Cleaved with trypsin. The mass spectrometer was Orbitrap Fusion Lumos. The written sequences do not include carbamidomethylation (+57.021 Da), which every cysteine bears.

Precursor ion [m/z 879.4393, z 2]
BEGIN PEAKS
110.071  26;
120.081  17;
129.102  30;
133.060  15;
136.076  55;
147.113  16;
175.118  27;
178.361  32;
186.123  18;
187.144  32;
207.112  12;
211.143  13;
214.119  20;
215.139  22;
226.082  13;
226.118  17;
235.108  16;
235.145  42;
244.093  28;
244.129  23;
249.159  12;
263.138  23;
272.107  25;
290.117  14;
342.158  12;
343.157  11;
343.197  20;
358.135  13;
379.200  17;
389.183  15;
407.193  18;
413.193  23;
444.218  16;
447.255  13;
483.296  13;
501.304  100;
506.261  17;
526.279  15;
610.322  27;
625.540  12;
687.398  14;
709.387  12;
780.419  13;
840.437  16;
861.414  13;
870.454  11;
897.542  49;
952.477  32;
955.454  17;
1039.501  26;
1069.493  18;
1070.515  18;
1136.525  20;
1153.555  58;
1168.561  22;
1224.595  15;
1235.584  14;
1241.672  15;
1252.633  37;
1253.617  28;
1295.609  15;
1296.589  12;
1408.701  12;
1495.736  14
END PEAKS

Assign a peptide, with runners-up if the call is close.
1. VYSGVVNSGDAVYNSVK (99%)

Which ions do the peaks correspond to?
147.113 -> y1; 447.255 -> y4; 610.322 -> y5; 709.387 -> y6; 780.419 -> y7; 952.477 -> y9; 1039.501 -> y10; 1153.555 -> y11; 1252.633 -> y12; 1408.701 -> y14; 1495.736 -> y15; 263.138 -> b2; 407.193 -> b4; 506.261 -> b5; 129.102 -> y1-H2O; 1136.525 -> y11-NH3; 1235.584 -> y12-NH3; 389.183 -> b4-H2O; 235.145 -> a2; 379.200 -> a4; 226.118 -> internal-SGV-H2O; 244.093 -> internal-GDA; 244.129 -> internal-SGV; 343.197 -> internal-SGVV; 136.076 -> imm. Y

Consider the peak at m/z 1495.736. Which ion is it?
m/z 1495.736 is labelled y15, which refers to the last 15 residues (SGVVNSGDAVYNSVK), charge 1+.

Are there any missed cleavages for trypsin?
It has none.

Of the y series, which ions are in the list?
y1, y4, y5, y6, y7, y9, y10, y11, y12, y14 and y15.